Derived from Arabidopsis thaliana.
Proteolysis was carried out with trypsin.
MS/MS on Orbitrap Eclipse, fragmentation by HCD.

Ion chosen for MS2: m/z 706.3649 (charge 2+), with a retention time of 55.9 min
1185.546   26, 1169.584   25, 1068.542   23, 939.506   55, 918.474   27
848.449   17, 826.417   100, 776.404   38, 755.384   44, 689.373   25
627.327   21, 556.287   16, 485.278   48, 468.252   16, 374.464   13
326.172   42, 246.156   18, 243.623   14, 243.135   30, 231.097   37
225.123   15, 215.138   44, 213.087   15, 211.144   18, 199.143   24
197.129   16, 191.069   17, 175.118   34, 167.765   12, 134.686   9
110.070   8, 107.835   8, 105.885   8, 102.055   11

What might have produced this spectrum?
ELTEIAQAAYFR (99%)

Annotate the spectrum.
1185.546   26 [unknown], 1169.584   25 [y10], 1068.542   23 [y9], 939.506   55 [y8], 918.474   27 [unknown]
848.449   17 [unknown], 826.417   100 [y7], 776.404   38 [unknown], 755.384   44 [y6], 689.373   25 [unknown]
627.327   21 [y5], 556.287   16 [y4], 485.278   48 [unknown], 468.252   16 [unknown], 374.464   13 [unknown]
326.172   42 [b3-H2O], 246.156   18 [unknown], 243.623   14 [unknown], 243.135   30 [b2], 231.097   37 [internal TE]
225.123   15 [b2-H2O], 215.138   44 [a2], 213.087   15 [internal TE-H2O], 211.144   18 [unknown], 199.143   24 [unknown]
197.129   16 [unknown], 191.069   17 [unknown], 175.118   34 [y1], 167.765   12 [unknown], 134.686   9 [unknown]
110.070   8 [unknown], 107.835   8 [unknown], 105.885   8 [unknown], 102.055   11 [a1]

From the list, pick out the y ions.
y1, y4, y5, y6, y7, y8, y9 and y10.